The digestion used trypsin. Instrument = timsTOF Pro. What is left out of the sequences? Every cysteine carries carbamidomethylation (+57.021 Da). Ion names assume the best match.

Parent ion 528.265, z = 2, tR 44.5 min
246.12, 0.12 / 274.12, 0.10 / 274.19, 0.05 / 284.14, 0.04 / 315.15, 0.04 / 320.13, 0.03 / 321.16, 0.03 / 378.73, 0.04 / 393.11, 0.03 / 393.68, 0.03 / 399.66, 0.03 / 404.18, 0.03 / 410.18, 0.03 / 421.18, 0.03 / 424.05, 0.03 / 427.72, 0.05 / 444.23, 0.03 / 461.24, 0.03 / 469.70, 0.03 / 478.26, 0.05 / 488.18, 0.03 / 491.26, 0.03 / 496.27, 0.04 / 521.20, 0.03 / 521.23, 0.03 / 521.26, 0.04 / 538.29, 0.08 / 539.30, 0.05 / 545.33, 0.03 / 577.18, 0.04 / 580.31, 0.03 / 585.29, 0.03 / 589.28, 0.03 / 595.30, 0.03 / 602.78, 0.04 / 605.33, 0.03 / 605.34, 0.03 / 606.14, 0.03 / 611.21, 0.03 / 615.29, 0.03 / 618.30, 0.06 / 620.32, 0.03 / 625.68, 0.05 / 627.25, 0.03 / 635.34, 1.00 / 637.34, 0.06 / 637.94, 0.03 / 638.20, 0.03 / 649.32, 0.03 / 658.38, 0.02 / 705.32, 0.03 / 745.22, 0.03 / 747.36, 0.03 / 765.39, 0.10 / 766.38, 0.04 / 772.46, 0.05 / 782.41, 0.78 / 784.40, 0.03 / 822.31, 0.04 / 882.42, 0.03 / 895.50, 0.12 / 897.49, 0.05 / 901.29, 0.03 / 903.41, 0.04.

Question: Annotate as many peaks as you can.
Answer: 538.29 y4 | 635.34 y5 | 782.41 y6 | 895.50 y7 | 274.12 b2 | 421.18 b3 | 321.16 y2-NH3 | 521.26 y4-NH3 | 765.39 y6-NH3 | 246.12 a2 | 461.24 int. PSIY

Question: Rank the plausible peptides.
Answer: CIFPSIYR
Confidence: 0.95

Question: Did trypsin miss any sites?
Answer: Zero missed sites.